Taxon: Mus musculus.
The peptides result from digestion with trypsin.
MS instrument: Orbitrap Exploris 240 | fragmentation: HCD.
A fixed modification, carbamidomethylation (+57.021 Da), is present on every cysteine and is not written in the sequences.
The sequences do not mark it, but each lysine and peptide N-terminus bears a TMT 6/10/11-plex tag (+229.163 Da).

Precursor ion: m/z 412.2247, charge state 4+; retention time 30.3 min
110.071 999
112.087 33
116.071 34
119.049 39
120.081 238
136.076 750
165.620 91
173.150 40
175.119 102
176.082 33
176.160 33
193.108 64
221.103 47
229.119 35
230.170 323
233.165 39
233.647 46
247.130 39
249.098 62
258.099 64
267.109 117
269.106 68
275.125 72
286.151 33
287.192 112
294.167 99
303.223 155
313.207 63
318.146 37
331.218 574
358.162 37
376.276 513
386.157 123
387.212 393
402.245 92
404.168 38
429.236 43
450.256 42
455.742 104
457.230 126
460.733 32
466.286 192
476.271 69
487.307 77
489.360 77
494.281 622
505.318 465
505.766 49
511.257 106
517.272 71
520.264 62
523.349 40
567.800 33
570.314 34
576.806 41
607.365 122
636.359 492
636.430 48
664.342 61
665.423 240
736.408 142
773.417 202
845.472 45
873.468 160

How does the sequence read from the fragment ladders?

The neutral mass calculated from the precursor m/z 412.2247 and charge 4+ is 1644.870 Da.

From a start of water plus a proton (19.018), the y ions read from the C-terminal end:
y1 376.276: +357.258 = K(+229.16)
y2 505.318: +129.042 = E
y3 636.359: +131.041 = M
y4 773.417: +137.058 = H
Spacing between the final y ion and MH+: 872.46 = an unresolved gap

b series from the N-terminal end, starting value H+ (1.007):
b1 331.218: +330.211 = T with the terminal +229.16
b2 494.281: +163.063 = Y
b3 607.365: +113.084 = L/I
b4 736.408: +129.043 = E
b5 873.468: +137.060 = H

Peptide: TYLEHHMEK | calculated mass: 1644.870 Da. The steps do not tell L from I, so the letters chosen there are not shown by the ladders.

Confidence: 99%
Fragment assignments:
110.071	H immonium
136.076	Y immonium
230.170	cleaved tag
247.130	internal HH-CO
249.098	internal EH-H2O
267.109	internal EH
269.106	internal HM
275.125	internal HH
303.223	a(1)
331.218	b(1)
376.276	y(1)
386.157	internal EHH-H2O
387.212	y(4) 2+
404.168	internal EHH
455.742	y(5) 2+
466.286	a(2)
476.271	b(2)-H2O
487.307	y(2)-H2O
494.281	b(2)
505.318	y(2)
505.766	b(6) 2+
511.257	y(6)-H2O 2+
520.264	y(6) 2+
567.800	y(7)-H2O 2+
576.806	y(7) 2+
607.365	b(3)
636.359	y(3)
736.408	b(4)
773.417	y(4)
845.472	a(5)
873.468	b(5)